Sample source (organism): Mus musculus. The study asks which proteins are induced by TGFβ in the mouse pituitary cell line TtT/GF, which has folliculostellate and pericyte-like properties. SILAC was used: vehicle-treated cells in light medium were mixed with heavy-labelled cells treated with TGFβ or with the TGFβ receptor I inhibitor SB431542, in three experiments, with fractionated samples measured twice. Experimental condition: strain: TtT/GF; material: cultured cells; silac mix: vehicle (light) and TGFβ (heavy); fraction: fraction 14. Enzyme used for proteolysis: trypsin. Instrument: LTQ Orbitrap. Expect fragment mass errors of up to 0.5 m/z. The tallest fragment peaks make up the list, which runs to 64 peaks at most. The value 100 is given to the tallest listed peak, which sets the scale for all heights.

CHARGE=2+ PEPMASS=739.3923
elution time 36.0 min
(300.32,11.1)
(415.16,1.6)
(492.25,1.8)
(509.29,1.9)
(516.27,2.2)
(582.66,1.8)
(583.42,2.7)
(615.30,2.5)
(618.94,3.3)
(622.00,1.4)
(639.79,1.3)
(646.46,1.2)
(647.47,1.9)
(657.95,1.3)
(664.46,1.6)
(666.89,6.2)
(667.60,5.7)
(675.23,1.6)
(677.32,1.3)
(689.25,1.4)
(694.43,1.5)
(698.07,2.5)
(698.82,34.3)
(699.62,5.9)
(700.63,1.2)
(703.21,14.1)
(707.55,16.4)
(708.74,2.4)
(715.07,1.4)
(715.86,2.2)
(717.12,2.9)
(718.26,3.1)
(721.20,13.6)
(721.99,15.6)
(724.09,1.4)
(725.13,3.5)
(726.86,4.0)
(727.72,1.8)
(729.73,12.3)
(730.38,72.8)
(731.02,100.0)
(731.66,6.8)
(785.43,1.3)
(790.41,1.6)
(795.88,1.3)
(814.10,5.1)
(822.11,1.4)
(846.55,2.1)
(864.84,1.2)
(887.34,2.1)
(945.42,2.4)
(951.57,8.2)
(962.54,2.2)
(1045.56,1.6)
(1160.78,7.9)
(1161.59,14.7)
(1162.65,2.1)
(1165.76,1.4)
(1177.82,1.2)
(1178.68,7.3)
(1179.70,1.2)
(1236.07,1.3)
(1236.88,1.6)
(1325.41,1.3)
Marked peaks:
300.32 → y2 +M[+15.9949]K[+6.0201]
516.27 → y4 +TD
615.30 → y5 +V
951.57 → y8 +HAQ
583.42 → y10^2 +TL
618.94 → y11^2 +A
962.54 → b9
1178.68 → b11 +TD
846.55 → b8-NH3
945.42 → b9-NH3
1160.78 → b11-H2O
1161.59 → b11-NH3
707.55 → a7
730.38 → precursor-H2O^2
1162.65 → b11-NH3 isotope
1179.70 → b11 isotope
Shortlist: {"QIATLHAQVTDM[+15.9949]K[+6.0201]": "almost certain"}
Elemental formula: C56[13C]6H106N18O21S | Theoretical neutral mass: 1476.7702 Da | Error: -0.1 ppm | Organism: Mus musculus | Precursor neutral mass: 1476.770 Da